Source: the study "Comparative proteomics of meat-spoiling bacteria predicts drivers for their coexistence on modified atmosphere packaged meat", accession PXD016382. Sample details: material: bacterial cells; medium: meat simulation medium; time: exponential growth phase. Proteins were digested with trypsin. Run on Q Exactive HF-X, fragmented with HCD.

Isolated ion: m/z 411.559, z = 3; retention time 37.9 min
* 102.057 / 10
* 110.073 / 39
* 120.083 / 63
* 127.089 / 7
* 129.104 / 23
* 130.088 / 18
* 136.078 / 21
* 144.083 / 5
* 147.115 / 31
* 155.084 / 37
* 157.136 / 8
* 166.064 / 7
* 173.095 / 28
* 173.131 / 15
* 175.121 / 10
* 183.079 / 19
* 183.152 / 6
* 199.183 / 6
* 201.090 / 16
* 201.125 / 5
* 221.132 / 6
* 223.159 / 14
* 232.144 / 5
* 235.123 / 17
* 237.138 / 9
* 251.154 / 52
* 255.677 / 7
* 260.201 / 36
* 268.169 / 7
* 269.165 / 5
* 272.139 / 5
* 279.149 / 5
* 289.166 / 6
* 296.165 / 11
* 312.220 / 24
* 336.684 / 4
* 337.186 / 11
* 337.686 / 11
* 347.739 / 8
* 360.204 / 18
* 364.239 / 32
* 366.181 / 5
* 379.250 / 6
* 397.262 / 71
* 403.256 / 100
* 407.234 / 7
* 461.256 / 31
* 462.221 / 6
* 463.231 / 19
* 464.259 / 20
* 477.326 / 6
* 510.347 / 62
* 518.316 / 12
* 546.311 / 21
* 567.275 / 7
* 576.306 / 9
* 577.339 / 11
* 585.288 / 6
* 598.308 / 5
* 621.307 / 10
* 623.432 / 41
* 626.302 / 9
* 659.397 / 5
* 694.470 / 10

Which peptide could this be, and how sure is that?
VHFNSAIGPYK, 0.99

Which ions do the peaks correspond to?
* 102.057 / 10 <none>
* 110.073 / 39 <Imm-H>
* 120.083 / 63 <Imm-F>
* 127.089 / 7 <none>
* 129.104 / 23 <y1-H2O>
* 130.088 / 18 <y1-NH3>
* 136.078 / 21 <Imm-Y>
* 144.083 / 5 <none>
* 147.115 / 31 <y1>
* 155.084 / 37 <none>
* 157.136 / 8 <none>
* 166.064 / 7 <none>
* 173.095 / 28 <none>
* 173.131 / 15 <none>
* 175.121 / 10 <none>
* 183.079 / 19 <none>
* 183.152 / 6 <none>
* 199.183 / 6 <none>
* 201.090 / 16 <none>
* 201.125 / 5 <none>
* 221.132 / 6 <none>
* 223.159 / 14 <none>
* 232.144 / 5 <none>
* 235.123 / 17 <none>
* 237.138 / 9 <b2>
* 251.154 / 52 <none>
* 255.677 / 7 <none>
* 260.201 / 36 <none>
* 268.169 / 7 <int IGP>
* 269.165 / 5 <none>
* 272.139 / 5 <none>
* 279.149 / 5 <none>
* 289.166 / 6 <none>
* 296.165 / 11 <none>
* 312.220 / 24 <none>
* 336.684 / 4 <none>
* 337.186 / 11 <none>
* 337.686 / 11 <none>
* 347.739 / 8 <none>
* 360.204 / 18 <none>
* 364.239 / 32 <none>
* 366.181 / 5 <none>
* 379.250 / 6 <none>
* 397.262 / 71 <none>
* 403.256 / 100 <none>
* 407.234 / 7 <y3>
* 461.256 / 31 <none>
* 462.221 / 6 <none>
* 463.231 / 19 <none>
* 464.259 / 20 <y4>
* 477.326 / 6 <none>
* 510.347 / 62 <none>
* 518.316 / 12 <none>
* 546.311 / 21 <none>
* 567.275 / 7 <b5-H2O>
* 576.306 / 9 <none>
* 577.339 / 11 <y5>
* 585.288 / 6 <b5>
* 598.308 / 5 <none>
* 621.307 / 10 <none>
* 623.432 / 41 <none>
* 626.302 / 9 <none>
* 659.397 / 5 <none>
* 694.470 / 10 <none>

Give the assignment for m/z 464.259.
The m/z 464.259 peak is y4, meaning the last 4 residues (GPYK), charge 1+.

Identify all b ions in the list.
b2 and b5.

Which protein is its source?
Glutamate dehydrogenase (gdhA, A0A1D2LUZ6, Brochothrix thermosphacta), residues 85 to 95.

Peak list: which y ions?
y1, y3, y4 and y5.